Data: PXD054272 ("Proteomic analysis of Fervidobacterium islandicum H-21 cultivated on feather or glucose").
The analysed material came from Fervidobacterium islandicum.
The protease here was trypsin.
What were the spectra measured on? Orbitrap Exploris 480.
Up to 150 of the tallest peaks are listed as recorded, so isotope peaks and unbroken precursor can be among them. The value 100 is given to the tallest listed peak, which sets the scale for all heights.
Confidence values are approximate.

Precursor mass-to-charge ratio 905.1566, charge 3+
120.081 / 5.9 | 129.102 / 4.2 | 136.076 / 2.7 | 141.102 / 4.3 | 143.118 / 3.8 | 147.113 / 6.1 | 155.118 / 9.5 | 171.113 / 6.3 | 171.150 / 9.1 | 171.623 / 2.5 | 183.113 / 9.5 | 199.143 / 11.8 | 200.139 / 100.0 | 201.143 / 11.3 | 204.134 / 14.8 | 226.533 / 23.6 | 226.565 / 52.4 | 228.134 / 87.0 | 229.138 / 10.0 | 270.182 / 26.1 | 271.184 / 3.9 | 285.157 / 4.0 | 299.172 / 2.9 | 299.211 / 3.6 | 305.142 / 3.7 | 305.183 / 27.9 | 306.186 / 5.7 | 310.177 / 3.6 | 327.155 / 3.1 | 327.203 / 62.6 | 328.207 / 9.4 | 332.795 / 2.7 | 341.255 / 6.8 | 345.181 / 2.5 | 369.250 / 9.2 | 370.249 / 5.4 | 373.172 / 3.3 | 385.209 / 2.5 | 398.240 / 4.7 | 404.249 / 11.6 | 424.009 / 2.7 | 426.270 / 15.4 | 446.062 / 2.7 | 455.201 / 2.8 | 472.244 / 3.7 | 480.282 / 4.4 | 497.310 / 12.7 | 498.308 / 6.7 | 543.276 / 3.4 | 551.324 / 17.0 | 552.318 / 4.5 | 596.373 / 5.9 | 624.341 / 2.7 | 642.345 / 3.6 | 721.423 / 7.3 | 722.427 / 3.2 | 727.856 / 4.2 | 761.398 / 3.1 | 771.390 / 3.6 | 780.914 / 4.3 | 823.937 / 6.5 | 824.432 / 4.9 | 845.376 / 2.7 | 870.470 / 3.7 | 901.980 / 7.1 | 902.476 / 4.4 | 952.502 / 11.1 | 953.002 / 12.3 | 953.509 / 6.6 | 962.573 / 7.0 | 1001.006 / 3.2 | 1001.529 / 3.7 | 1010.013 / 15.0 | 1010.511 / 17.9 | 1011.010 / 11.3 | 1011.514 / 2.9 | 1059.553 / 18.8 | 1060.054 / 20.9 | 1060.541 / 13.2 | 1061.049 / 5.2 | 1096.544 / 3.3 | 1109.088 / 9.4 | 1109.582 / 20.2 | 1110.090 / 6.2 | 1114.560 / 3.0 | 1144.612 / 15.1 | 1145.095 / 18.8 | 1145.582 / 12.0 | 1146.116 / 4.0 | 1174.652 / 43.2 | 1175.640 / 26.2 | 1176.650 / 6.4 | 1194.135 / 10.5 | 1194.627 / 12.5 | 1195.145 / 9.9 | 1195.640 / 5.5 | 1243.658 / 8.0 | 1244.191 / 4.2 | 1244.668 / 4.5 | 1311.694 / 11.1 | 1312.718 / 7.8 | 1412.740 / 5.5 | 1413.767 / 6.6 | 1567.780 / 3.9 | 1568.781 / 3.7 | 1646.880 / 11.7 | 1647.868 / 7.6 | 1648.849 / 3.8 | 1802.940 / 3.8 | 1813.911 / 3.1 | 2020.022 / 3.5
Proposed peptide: NIVVAVVDTGVSFTHPDLQGIFVTGK
Match probability: 0.99
PTMs: none | Elemental formula: C124H197N31O37 | Calculated monoisotopic mass: 2712.4487 Da | Precursor mass error: -0.3 ppm | Explained intensity: 70% | Protein: S8 family serine peptidase (NA23_05775, A0AAI8CLQ9) | Location: 147-172 | Precursor neutral mass: 2712.448 Da | Peptide ends: one end was not made by the enzyme
Peak annotations: 147.113: y1, 204.134: y2, 305.183: y3, 404.249: y4, 551.324: y5, 721.423: y7, 962.573: y9, 1174.652: y11, 1311.694: y12, 1412.740: y13, 1646.880: y15, 823.937: y15 2+, 1802.940: y17, 901.980: y17 2+, 952.502: y18 2+, 1010.013: y19 2+, 1059.553: y20 2+, 1109.088: y21 2+, 1144.612: y22 2+, 1194.135: y23 2+, 1243.658: y24 2+, 228.134: b2, 327.203: b3, 426.270: b4, 497.310: b5, 596.373: b6, 129.102: y1-H2O, 1001.006: y19-H2O 2+, 310.177: b3-NH3, 480.282: b5-NH3, 761.398: b15-H2O 2+, 200.139: a2, 299.211: a3, 143.118: internal VA-CO, 171.113: internal VA, 171.150: internal VV-CO, 199.143: internal VV, 270.182: internal VVA, 299.172: internal LQG, 369.250: internal VVAV, 373.172: internal VDTG, 385.209: internal AVVD, 120.081: immonium F, 201.143: a2 13C, 229.138: b2 13C, 271.184: internal VVA 13C, 306.186: y3 13C, 328.207: b3 13C, 722.427: y7 13C, 824.432: y15 2+ 13C, 902.476: y17 2+ 13C, 953.002: y18 2+ 13C, 953.509: y18 2+ 13C2, 1010.511: y19 2+ 13C, 1011.010: y19 2+ 13C2, 1011.514: y19 2+ 13C3, 1060.054: y20 2+ 13C, 1109.582: y21 2+ 13C, 1110.090: y21 2+ 13C2, 1194.627: y23 2+ 13C